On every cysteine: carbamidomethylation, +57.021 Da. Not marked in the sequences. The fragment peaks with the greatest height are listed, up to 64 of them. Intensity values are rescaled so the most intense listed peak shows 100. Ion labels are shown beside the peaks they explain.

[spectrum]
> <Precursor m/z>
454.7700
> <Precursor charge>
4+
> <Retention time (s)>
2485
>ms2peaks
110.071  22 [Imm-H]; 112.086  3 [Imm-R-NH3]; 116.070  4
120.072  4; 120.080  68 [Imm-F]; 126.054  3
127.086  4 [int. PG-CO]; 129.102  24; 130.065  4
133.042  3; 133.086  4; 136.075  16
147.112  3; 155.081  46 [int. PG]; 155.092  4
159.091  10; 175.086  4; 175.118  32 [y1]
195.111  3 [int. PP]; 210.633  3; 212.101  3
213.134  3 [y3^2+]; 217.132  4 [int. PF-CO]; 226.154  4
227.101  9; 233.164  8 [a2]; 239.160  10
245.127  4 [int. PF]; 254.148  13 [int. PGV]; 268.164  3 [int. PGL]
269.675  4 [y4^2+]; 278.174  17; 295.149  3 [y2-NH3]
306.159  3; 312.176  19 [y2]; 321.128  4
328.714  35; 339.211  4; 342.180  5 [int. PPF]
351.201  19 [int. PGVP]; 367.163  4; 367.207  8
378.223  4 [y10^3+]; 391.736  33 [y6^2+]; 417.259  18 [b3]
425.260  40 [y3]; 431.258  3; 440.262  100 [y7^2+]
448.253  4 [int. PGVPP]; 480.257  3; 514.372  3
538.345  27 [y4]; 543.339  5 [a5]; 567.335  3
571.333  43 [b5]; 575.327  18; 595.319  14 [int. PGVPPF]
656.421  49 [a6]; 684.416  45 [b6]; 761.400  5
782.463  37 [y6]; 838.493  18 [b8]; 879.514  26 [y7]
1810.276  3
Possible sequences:
- FLRPGLPGVPPFLLHR (prob. 90%)
Modifications: none
Elemental formula: C89H138N24O17
Error: -9.0 ppm
Bond coverage: 10 of 15
Protein match: Putative hydrolase DDAH2 (DDAH2, O95865)
Species: Homo sapiens
Precursor neutral mass: 1815.051 Da
Order not fixed by the main ion series: F1-R3, P4-G5, P7-G8, P11-F12

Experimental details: Material from Homo sapiens was analysed. Sample conditions: material: urine; clinical group: healthy; extract: protein fraction (ultrafiltration retentate, digested); fraction: fraction 7-9; method: LC-MS/MS, Q Exactive. The data were collected using HCD fragmentation.